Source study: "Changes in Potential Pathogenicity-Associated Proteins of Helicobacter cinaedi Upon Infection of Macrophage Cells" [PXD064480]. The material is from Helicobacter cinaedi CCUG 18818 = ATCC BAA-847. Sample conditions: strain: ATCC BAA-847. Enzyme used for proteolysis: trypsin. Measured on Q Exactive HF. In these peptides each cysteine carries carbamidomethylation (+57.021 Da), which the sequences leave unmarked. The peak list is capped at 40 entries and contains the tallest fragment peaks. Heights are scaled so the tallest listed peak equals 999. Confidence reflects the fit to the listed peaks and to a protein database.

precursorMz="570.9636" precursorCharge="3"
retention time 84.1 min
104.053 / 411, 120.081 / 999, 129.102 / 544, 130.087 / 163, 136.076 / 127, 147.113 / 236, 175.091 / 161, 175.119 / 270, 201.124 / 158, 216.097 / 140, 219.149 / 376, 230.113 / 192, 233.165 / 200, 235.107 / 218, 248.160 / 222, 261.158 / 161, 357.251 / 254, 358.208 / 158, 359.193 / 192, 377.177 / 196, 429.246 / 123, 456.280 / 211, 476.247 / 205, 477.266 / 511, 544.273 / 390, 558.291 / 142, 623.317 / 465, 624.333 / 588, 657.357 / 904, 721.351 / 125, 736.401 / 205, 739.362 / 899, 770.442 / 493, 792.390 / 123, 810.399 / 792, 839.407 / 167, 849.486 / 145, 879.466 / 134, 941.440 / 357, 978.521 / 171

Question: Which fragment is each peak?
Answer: y1 +R = 175.119 | y3 +SD = 377.177 | y4 +V = 476.247 | y5 +F = 623.317 | y6 +I = 736.401 | y7 +I = 849.486 | y8 +E = 978.521 | y4-NH3++ = 230.113 | a2 = 219.149 | imm. F = 120.081

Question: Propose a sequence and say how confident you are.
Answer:
#1 FVNDEKEIIFVSDR, 99%